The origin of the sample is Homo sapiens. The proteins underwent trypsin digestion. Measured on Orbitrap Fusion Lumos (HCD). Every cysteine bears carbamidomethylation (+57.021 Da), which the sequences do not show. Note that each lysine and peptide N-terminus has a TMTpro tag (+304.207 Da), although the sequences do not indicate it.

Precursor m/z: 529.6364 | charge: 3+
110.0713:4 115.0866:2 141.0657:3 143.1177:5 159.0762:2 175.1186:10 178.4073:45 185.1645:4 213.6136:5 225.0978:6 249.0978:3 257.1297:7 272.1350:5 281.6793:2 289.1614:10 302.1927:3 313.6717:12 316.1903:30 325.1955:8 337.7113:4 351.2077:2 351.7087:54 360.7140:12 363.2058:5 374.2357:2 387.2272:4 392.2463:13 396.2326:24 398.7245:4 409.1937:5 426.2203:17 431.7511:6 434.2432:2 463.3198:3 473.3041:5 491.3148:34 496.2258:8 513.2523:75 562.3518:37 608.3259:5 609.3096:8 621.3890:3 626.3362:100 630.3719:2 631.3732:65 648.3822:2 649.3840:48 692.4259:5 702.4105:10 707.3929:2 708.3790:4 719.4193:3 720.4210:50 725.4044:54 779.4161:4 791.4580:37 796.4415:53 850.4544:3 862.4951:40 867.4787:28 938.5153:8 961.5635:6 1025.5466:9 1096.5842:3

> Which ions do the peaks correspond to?
175.1186 is y(1), 289.1614 is y(2), 426.2203 is y(3), 213.6136 is y(3) 2+, 513.2523 is y(4), 257.1297 is y(4) 2+, 626.3362 is y(5), 313.6717 is y(5) 2+, 725.4044 is y(6), 363.2058 is y(6) 2+, 796.4415 is y(7), 398.7245 is y(7) 2+, 867.4787 is y(8), 434.2432 is y(8) 2+, 938.5153 is y(9), 1025.5466 is y(10), 1096.5842 is y(11), 392.2463 is b(1), 491.3148 is b(2), 562.3518 is b(3), 649.3840 is b(4), 720.4210 is b(5), 791.4580 is b(6), 862.4951 is b(7), 961.5635 is b(8), 272.1350 is y(2)-NH3, 409.1937 is y(3)-NH3, 496.2258 is y(4)-NH3, 608.3259 is y(5)-H2O, 609.3096 is y(5)-NH3, 707.3929 is y(6)-H2O, 708.3790 is y(6)-NH3, 779.4161 is y(7)-NH3, 850.4544 is y(8)-NH3, 473.3041 is b(2)-H2O, 631.3732 is b(4)-H2O, 702.4105 is b(5)-H2O, 463.3198 is a(2), 621.3890 is a(4), 692.4259 is a(5), 141.0657 is int(AS-H2O), 159.0762 is int(AS), 225.0978 is int(SH), 110.0713 is H immonium

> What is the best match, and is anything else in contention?
SVASAAAVLSHNR
P(correct): 0.99

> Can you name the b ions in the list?
b1, b2, b3, b4, b5, b6, b7 and b8.

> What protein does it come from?
Dolichyl-diphosphooligosaccharide--protein glycosyltransferase subunit 2 (RPN2, P04844), residues 254 to 266.